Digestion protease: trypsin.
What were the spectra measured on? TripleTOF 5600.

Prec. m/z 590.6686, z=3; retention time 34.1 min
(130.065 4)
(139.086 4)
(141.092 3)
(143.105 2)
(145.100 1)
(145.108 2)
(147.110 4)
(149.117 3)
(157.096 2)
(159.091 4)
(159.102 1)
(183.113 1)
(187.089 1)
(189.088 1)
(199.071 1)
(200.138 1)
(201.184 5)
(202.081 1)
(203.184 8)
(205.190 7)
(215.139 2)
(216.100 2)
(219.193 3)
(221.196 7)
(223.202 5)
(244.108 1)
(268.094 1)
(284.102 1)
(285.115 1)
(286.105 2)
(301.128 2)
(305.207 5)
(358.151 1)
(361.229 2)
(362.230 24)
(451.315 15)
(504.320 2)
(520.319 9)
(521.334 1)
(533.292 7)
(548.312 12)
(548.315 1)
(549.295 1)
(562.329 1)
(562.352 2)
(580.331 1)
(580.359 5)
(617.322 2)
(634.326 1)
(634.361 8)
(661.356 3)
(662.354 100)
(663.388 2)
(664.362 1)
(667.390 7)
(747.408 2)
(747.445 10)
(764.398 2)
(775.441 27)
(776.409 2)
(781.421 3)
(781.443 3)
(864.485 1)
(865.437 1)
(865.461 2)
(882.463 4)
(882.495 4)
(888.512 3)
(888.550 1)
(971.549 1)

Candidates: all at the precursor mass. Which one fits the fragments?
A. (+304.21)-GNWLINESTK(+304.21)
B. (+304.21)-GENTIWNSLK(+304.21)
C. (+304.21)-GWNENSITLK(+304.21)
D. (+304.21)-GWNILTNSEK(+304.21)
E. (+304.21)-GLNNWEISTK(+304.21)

Pick D, (+304.21)-GWNILTNSEK(+304.21). Matched fragment ions of the b and y series: 6 for A, 2 for B, 4 for C, 10 for D and 2 for E.

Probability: 0.99
Assigned peaks:
159.09  imm(W)
202.08  int(NS)
215.14  int(LT)
301.13  int(WN)
362.23  b1
451.32  y1
520.32  a2
548.32  b2
562.35  y2-H2O
580.36  y2
634.36  a3
662.35  b3
667.39  y3
747.45  a4
764.40  y4-NH3
775.44  b4
781.44  y4
864.49  y5-H2O
865.46  y5-NH3
882.50  y5
888.51  b5
971.55  b6-H2O